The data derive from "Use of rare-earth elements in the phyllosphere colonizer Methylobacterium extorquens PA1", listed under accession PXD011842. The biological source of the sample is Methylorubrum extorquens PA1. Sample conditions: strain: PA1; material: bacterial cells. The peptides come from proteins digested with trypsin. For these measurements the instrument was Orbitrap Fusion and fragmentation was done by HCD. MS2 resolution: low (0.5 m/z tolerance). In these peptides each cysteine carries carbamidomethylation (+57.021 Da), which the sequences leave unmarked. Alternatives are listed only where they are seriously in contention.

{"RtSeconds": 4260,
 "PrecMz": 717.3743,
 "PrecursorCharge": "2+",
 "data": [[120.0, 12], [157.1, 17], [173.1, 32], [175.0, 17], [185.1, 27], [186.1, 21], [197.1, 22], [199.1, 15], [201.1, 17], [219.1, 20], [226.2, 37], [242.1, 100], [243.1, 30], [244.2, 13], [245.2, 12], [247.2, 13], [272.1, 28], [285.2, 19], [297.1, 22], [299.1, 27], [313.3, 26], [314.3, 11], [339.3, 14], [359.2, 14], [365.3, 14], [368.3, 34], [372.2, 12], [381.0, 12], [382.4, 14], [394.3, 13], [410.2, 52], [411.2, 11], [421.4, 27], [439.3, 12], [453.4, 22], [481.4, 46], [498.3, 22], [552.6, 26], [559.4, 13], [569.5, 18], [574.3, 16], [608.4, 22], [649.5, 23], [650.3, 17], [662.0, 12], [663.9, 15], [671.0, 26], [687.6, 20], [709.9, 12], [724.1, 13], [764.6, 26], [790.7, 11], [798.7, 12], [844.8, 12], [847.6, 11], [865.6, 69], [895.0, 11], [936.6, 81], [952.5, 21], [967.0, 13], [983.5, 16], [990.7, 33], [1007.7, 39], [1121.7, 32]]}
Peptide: GALANAATDLDFVR [0.99]
Matched intensity: 38%
Bond coverage: 9 of 13
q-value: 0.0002
Stretches of unproven order: G1-L3, L10-D11, F12-V13
Marked peaks: 242.1 b3, 936.6 y8, 865.6 y7, 481.4 b6-NH3, 1007.7 y9, 1121.7 y10, 421.4 y3, 313.3 b4, 764.6 y6, 649.5 y5, 498.3 b6, 285.2 a4, 569.5 b7, 175.0 y1, 120.0 immonium F, 847.6 y7-H2O